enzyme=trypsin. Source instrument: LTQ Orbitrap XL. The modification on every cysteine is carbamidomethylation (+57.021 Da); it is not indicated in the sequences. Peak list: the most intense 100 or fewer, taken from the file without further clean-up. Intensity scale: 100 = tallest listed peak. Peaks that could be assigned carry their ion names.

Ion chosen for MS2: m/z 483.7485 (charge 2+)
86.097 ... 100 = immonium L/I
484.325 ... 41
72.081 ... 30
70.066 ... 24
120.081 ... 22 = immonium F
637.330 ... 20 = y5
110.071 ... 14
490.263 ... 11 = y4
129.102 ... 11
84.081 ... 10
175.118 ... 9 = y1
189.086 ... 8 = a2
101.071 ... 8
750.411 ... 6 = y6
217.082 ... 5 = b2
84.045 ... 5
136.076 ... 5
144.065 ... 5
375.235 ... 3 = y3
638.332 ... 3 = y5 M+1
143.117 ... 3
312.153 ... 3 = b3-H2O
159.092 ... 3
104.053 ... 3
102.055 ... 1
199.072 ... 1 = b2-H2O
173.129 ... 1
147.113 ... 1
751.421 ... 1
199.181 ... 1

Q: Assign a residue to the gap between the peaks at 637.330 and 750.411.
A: The spacing comes out at 113.081. That corresponds to leucine or isoleucine (L/I), residue mass 113.084.

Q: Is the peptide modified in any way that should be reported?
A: The answer is no.

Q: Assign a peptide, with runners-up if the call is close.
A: DTLFDSLR
Est. probability: 0.99
Competing matches: none

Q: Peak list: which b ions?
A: b2.

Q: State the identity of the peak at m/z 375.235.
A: m/z 375.235 is labelled y3, which refers to the last 3 residues (SLR), charge 1+.

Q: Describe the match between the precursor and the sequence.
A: The theoretical m/z is 483.7482, which gives an error of +0.7 ppm.